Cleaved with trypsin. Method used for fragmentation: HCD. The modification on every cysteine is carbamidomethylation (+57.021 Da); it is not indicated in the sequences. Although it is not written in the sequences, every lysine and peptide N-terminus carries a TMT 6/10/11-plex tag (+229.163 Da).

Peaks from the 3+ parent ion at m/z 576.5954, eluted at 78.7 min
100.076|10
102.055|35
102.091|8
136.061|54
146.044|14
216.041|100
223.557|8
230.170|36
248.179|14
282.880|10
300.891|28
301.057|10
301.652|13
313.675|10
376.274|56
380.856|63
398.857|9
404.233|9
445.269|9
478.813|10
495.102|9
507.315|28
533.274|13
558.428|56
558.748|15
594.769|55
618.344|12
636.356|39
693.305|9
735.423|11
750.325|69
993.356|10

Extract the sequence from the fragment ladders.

Precursor neutral mass is 1726.764 Da (m/z 576.5954, charge state 3+).

The y ladder begins at 19.018 (water plus a proton) and is read from the C-terminus:
y1 376.274: +357.256 = K(+229.16)
y2 507.315: +131.041 = M
y3 636.356: +129.041 = E
y4 735.423: +99.067 = V
MH+ - last y ion: 992.35 = an open gap

Here is the b series, read from the N-terminus and starting from a proton (1.007):
b2 404.233: +403.226 = maybe S + S, after taking off the terminal +229.16
b3 533.274: +129.041 = E
b4 693.305: +160.031 = C(+57.02)
b5 750.325: +57.020 = G
b6 993.356: +243.031 = Y(+79.97)

Partial sequence: (403.226 Da)ECGY[+79.9663]VEMK.

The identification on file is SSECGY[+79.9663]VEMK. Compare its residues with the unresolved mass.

403.226 = [+229.1629]-SS (calculated 403.227)
The peptide's calculated mass is 1726.771 Da.

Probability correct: 99%
Fragment annotation:
102.055,immonium E
216.041,immonium Y(ph)
230.170,intact tag
376.274,y1
404.233,b2
507.315,y2
533.274,b3
618.344,y3-H2O
636.356,y3
693.305,b4
735.423,y4
750.325,b5
993.356,b6